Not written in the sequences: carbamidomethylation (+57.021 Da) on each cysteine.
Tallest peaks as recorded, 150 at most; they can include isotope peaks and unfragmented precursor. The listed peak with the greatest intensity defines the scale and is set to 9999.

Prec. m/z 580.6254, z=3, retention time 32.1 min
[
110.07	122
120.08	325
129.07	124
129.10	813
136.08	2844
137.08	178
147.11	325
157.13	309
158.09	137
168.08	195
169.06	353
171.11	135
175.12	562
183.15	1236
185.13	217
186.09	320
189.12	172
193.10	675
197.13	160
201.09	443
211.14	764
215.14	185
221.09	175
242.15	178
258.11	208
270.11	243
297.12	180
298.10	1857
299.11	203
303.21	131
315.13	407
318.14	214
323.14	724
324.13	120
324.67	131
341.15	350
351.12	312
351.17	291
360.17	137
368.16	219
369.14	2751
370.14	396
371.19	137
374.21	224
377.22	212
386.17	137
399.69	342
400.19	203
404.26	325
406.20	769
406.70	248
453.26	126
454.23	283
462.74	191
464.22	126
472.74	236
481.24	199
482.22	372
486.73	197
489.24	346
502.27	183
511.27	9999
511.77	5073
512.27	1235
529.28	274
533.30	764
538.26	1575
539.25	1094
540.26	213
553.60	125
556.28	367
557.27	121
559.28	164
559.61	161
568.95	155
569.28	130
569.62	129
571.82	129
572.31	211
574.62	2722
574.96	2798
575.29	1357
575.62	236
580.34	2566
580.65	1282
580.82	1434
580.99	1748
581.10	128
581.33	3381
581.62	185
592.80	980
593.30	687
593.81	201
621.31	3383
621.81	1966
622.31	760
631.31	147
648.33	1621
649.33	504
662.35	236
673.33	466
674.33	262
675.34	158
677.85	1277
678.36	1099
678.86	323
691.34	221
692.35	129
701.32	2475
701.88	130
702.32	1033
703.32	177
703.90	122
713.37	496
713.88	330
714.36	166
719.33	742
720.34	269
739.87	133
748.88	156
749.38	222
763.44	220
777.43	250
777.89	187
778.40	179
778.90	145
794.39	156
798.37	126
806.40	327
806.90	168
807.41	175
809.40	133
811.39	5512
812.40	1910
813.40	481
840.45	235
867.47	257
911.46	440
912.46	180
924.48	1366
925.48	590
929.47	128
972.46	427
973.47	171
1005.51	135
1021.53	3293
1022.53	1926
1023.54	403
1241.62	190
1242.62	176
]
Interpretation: QGEALGYPIYDETKR
How sure: very strong, 99%
Modified residues: none | Formula: C77H118N20O26 | Precursor mass error: +1.0 ppm | Matched intensity: 76% | Neutral mass: 1738.854 Da | Order not shown by the fragments: none
Explained peaks: 136.08 is immonium Y, 137.08 is immonium Y isotope, 157.13 is int AL-CO, 158.09 is a2, 168.08 is b2-H2O, 169.06 is b2-NH3, 171.11 is int LG, 175.12 is y1, 183.15 is int PI-CO, 185.13 is int AL, 186.09 is b2, 193.10 is int GY-CO, 201.09 is int EA, 211.14 is int PI, 221.09 is int GY, 242.15 is int ALG, 258.11 is int GEA, 297.12 is b3-H2O, 298.10 is b3-NH3, 299.11 is b3-NH3 isotope, 303.21 is y2, 315.13 is b3, 318.14 is int GYP, 324.67 is y5^2+, 368.16 is b4-H2O, 369.14 is b4-NH3, 370.14 is b4-NH3 isotope, 371.19 is int GEAL, 374.21 is int YPI, 386.17 is b4, 404.26 is y3, 406.20 is y6^2+, 406.70 is y6^2+ isotope, 454.23 is y7-NH3^2+, 462.74 is y7^2+, 481.24 is b5-H2O, 482.22 is b5-NH3, 502.27 is y8-H2O^2+, 511.27 is y8^2+, 511.77 is y8^2+ isotope, 512.27 is y8^2+ 2nd isotope, 533.30 is y4, 538.26 is b6-H2O, 556.28 is b6, 574.62 is p-H2O^3+, 574.96 is p-H2O^3+ isotope, 575.29 is p-H2O^3+ 2nd isotope, 575.62 is p-H2O^3+ 3rd isotope, 592.80 is y9^2+, 593.30 is y9^2+ isotope, 593.81 is y9^2+ 2nd isotope, 621.31 is y10^2+, 621.81 is y10^2+ isotope, 622.31 is y10^2+ 2nd isotope, 631.31 is y5-NH3, 648.33 is y5, 677.85 is y11^2+, 678.36 is y11^2+ isotope, 678.86 is y11^2+ 2nd isotope, 701.32 is b7-H2O, 702.32 is b7-H2O isotope, 703.32 is b7-H2O 2nd isotope, 713.37 is y12^2+, 713.88 is y12^2+ isotope, 719.33 is b7, 777.89 is y13^2+, 778.40 is y13^2+ isotope, 778.90 is y13^2+ 2nd isotope, 798.37 is b8-H2O, 806.40 is y14^2+, 806.90 is y14^2+ isotope, 807.41 is y14^2+ 2nd isotope, 811.39 is y6, 812.40 is y6 isotope, 813.40 is y6 2nd isotope, 911.46 is b9-H2O, 912.46 is b9-H2O isotope, 924.48 is y7, 925.48 is y7 isotope, 929.47 is b9, 1021.53 is y8, 1022.53 is y8 isotope, 1023.54 is y8 2nd isotope, 1241.62 is y10, 1242.62 is y10 isotope

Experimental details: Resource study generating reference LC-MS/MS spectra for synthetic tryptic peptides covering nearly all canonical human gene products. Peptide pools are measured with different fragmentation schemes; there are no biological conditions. Conditions of this sample: run type: standard. The method of fragmentation was HCD. Material: synthetic peptides.